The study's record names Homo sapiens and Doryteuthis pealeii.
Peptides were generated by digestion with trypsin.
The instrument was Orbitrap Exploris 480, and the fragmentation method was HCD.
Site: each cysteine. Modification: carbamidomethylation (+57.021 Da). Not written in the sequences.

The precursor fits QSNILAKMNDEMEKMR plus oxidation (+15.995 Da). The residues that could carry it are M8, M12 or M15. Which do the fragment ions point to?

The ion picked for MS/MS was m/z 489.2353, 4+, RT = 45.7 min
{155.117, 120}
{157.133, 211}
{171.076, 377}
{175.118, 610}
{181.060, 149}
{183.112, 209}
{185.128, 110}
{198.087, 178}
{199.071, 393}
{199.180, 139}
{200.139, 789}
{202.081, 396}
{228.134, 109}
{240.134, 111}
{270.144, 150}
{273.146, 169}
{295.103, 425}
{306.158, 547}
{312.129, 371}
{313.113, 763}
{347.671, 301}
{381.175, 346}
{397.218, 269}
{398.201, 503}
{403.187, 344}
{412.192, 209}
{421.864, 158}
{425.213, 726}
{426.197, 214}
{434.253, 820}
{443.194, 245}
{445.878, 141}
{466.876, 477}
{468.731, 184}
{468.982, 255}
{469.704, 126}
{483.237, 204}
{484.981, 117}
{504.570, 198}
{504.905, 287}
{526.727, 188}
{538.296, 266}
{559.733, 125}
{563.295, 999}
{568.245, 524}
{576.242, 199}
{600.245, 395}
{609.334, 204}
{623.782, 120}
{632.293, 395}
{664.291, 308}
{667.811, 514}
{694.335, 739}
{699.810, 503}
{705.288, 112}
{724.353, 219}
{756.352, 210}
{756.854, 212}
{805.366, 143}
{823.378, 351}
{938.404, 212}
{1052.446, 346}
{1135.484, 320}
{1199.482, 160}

The fragment evidence, y5 at 694.335, y6 at 823.378 and y8 at 1052.446, agrees with M8 but not with M12. M8 fits y3 at 434.253, y4 at 563.295 and y5 at 694.335; the alternative, M15, fails to. It is on M8, making the peptide QSNILAKM[+15.9949]NDEMEKMR.

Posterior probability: 99%
Assigned peaks: {"157.133": "LA-CO internal", "175.118": "y1", "185.128": "LA internal", "198.087": "b2-H2O", "199.071": "b2-NH3", "200.139": "AK internal", "202.081": "SN internal", "228.134": "NI internal", "273.146": "y4-H2O++", "306.158": "y2", "312.129": "b3-H2O", "313.113": "b3-NH3", "347.671": "y5++", "403.187": "y6-H2O++", "412.192": "y6++", "425.213": "b4-H2O", "426.197": "b4-NH3", "434.253": "y3", "443.194": "y10+++", "466.876": "y11+++", "469.704": "y7++", "484.981": "precursor-NH3++++", "504.570": "y12+++", "504.905": "y12+++ 13C", "526.727": "y8++", "538.296": "b5-H2O", "563.295": "y4", "568.245": "y9-CH4SO++", "600.245": "y9++", "609.334": "b6-H2O", "632.293": "y10-CH4SO++", "664.291": "y10++", "667.811": "y11-CH4SO++", "694.335": "y5", "699.810": "y11++", "724.353": "y12-CH4SO++", "756.352": "y12++", "756.854": "y12++ 13C", "805.366": "y6-H2O", "823.378": "y6", "938.404": "y7", "1052.446": "y8", "1135.484": "y9-CH4SO", "1199.482": "y9"}